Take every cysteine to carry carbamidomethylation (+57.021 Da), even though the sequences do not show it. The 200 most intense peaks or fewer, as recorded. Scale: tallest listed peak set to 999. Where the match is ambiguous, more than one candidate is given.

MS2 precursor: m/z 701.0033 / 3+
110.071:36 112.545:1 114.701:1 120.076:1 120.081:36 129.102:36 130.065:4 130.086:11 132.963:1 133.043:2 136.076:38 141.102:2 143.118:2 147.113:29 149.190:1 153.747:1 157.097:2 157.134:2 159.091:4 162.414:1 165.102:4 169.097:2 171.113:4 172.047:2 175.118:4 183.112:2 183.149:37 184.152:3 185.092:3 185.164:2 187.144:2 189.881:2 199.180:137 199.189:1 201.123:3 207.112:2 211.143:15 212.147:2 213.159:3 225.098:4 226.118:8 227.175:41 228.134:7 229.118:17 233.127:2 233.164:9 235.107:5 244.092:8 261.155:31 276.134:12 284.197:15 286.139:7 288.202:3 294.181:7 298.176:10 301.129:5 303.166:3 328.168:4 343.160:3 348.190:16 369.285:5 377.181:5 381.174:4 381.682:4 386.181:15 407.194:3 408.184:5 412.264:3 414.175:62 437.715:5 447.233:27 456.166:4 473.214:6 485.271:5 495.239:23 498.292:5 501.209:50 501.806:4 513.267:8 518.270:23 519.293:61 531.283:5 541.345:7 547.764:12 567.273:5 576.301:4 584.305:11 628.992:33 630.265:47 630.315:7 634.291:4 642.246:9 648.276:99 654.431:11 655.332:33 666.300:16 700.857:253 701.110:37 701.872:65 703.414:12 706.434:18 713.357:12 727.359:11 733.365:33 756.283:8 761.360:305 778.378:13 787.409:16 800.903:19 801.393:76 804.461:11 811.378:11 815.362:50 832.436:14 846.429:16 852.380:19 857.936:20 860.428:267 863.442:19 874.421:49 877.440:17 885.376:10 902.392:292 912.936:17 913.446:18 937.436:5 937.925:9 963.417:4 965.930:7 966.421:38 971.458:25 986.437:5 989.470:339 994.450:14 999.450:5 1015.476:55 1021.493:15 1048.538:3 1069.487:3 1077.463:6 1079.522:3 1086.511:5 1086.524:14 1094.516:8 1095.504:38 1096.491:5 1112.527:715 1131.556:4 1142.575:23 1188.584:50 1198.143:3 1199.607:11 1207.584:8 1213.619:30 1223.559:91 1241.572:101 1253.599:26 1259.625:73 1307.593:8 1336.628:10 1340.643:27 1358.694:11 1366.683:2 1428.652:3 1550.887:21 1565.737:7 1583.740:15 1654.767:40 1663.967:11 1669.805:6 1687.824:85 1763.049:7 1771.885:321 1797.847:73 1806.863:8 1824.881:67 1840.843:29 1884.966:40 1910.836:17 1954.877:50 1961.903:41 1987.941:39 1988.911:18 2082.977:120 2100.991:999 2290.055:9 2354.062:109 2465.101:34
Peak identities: y1 +K (147.113), y2 +N (261.155), y3 +W (447.233), y4 +A (518.270), y5 +H (655.332), y5++ (328.168), y6 +C (815.362), y6++ (408.184), y7 +S (902.392), y8 +I (1015.476), y9 +P (1112.527), y10 +E (1241.572), y11 +V (1340.643), y12++ +L (727.359), y13++ +F (800.903), y14 +S (1687.824), y15 +H (1824.881), y15++ (912.936), y16 +Y (1987.941), b3 +[Acetyl]-AYH (414.175), b4 +S (501.209), b5 +F (648.276), b6 +L (761.360), b7 +V (860.428), b8 +E (989.470), b8++ (495.239), b9 +P (1086.524), b10 +I (1199.607), b13 +SCH (1583.740), b14 +A (1654.767), b15 +W (1840.843), b16 +N (1954.877), y1-H2O (129.102), y1-NH3 (130.086), y9-H2O (1094.516), y9-NH3 (1095.504), y9-H2O++ (547.764), y10-H2O (1223.559), y14-H2O (1669.805), y15-H2O (1806.863), b5-H2O (630.265), b8-H2O (971.458), b12-H2O (1428.652), a3 (386.181), a4 (473.214), a6 (733.365), a7 (832.436), precursor (2100.991), internal-IS-H2O (183.112), internal-PI-CO (183.149), internal-LV-CO (185.164), internal-IS (201.123), internal-SF-CO (207.112), internal-PI (211.143), internal-LV (213.159), internal-HS (225.098), internal-VE (229.118), internal-SF (235.107), internal-PIS (298.176), internal-YH (301.129), internal-SFL (348.190), internal-SCHA (456.166), internal-PISCHA (666.300), immonium H (110.071), immonium F (120.081), immonium C(cam) (133.043), immonium Y (136.076), immonium W (159.091), internal-PI-CO 13C (184.152), internal-PI 13C (212.147)
Peptide: [Acetyl]-AYHSFLVEPISCHAWNK
Posterior probability: 99%
Other possibilities: none found
Molecular formula: C97H137N25O26S | Matched intensity: 65% | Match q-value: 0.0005 | Observed mass: 2099.988 Da | Stretches of unproven order: none

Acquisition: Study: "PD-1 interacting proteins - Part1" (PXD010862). The sample under study is from Mus musculus. Short-term expanded CD4+ T cells were lysed in n-dodecyl-β-maltoside buffer. Affinity purification was on Strep-Tactin beads with D-biotin elution, then tryptic digestion. Analysis was on an Orbitrap Fusion Lumos using DDA HCD for the spectral library and SWATH-MS for quantification. Conditions of this sample: material: CD4+ effector T cells; extract: Strep-Tactin affinity purification of PD-1 complexes. Proteins were digested with trypsin. Mass spectrometer used: Orbitrap Fusion Lumos. The software merged each recognised isotope cluster into one peak at charge 1.